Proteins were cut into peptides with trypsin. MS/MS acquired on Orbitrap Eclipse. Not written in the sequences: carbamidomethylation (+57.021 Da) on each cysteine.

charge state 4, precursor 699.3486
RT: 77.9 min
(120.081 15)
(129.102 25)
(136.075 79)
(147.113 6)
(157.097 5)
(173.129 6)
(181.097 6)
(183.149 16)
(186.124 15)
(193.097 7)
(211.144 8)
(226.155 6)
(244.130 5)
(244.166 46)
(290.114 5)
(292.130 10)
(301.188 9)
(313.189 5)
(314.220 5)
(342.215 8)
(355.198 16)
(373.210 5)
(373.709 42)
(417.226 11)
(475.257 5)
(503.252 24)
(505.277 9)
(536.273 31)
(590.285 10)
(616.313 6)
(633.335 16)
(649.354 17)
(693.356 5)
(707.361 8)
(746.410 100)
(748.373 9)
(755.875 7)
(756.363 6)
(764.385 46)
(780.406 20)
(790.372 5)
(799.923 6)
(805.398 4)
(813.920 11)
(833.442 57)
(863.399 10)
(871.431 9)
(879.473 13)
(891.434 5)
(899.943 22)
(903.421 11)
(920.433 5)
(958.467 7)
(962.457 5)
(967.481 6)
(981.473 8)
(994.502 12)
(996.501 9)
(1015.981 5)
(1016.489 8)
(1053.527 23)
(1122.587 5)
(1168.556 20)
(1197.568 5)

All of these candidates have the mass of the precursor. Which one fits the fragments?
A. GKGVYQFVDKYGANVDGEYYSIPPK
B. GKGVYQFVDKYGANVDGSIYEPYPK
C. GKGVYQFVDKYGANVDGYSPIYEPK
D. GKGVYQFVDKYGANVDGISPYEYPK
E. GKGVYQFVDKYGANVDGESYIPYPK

C.

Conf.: 0.99
What each peak is:
- Imm-F, 120.081
- y1-H2O+, 129.102
- Imm-Y, 136.075
- y1+, 147.113
- internal-GV, 157.097
- internal-PI-CO, 183.149
- b2+, 186.124
- internal-PI, 211.144
- y2-H2O+, 226.155
- internal-DK, 244.130
- y2+, 244.166
- internal-YQ, 292.130
- a4+, 314.220
- b4+, 342.215
- y3-H2O+, 355.198
- y3+, 373.210
- y6++, 373.709
- y7++, 417.226
- internal-PIYE, 503.252
- b5+, 505.277
- y4+, 536.273
- b6-NH3+, 616.313
- b6+, 633.335
- y5+, 649.354
- b13++, 707.361
- y6+, 746.410
- b14-NH3++, 755.875
- b14++, 764.385
- b7+, 780.406
- b15-NH3++, 805.398
- b15++, 813.920
- y7+, 833.442
- b16++, 871.431
- b8+, 879.473
- b17-NH3++, 891.434
- b17++, 899.943
- y17++, 958.467
- b18++, 981.473
- b9+, 994.502
- y8+, 996.501
- b19-H2O++, 1015.981
- b19-H2O++ iso1, 1016.489
- y9+, 1053.527
- b10+, 1122.587
- y10+, 1168.556